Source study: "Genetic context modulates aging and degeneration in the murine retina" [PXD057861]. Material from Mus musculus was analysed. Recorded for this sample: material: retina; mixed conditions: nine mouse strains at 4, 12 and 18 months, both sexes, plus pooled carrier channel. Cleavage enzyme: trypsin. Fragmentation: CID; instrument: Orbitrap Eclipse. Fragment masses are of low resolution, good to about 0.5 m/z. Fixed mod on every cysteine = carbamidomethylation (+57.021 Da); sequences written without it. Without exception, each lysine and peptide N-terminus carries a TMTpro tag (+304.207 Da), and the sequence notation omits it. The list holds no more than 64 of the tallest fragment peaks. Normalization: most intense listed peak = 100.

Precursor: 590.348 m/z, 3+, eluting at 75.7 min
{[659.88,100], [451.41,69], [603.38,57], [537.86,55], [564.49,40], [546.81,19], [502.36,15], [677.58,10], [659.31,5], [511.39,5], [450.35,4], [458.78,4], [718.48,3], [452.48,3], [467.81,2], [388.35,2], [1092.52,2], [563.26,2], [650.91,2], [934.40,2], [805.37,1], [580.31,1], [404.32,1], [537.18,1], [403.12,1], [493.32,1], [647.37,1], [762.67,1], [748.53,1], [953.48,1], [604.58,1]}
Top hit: VAGDASESALLK - 99%
Modified residues: only the fixed ones
Formula: C65[13C]14H135N15[15N]4O25
Monoisotopic mass: 1768.0228 Da
Backbone bonds with an ion: 8 of 11
Specificity: one end was not made by the enzyme
Order not fixed by the main ion series: A2-D4, S6-E7
Fragment annotation:
{[659.88,100] <b11²⁺>, [451.41,69] <y1>, [603.38,57] <b10²⁺>, [537.86,55] <b9-H2O²⁺>, [564.49,40] <y2>, [546.81,19] <b9²⁺>, [502.36,15] <b8-H2O²⁺>, [677.58,10] <y3>, [659.31,5] <none>, [511.39,5] <b8²⁺>, [450.35,4] <none>, [458.78,4] <b7-H2O²⁺>, [718.48,3] <b5>, [452.48,3] <y1 13C>, [467.81,2] <b7²⁺>, [388.35,2] <none>, [1092.52,2] <b9>, [563.26,2] <none>, [650.91,2] <none>, [934.40,2] <none>, [805.37,1] <none>, [580.31,1] <none>, [404.32,1] <b1>, [537.18,1] <none>, [403.12,1] <none>, [493.32,1] <none>, [647.37,1] <b4>, [762.67,1] <none>, [748.53,1] <y4>, [953.48,1] <none>, [604.58,1] <none>}